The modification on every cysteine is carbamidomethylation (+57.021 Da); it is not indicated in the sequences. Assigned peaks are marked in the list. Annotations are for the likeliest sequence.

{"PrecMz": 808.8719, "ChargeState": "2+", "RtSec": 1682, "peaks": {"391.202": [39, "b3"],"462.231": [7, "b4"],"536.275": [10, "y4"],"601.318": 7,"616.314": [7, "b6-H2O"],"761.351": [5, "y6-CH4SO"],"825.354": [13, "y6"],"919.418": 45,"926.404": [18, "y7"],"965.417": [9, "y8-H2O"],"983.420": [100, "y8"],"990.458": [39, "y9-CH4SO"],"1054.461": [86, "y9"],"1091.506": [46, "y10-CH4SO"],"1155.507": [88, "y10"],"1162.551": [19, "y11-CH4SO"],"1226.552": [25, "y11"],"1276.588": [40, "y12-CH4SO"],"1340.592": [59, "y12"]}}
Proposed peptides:
1. YLNATAGTCEEM(+15.99)IK (0.50)
2. YLNATAGTCEEM(+15.99)LK (0.50)
I/L variants: identical fragment masses.
Precursor neutral mass: 1615.729 Da

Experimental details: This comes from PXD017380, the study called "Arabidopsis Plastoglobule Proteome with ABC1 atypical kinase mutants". Sample source (organism): Arabidopsis thaliana. Peptides were generated by digestion with trypsin. The instrument used was Q Exactive.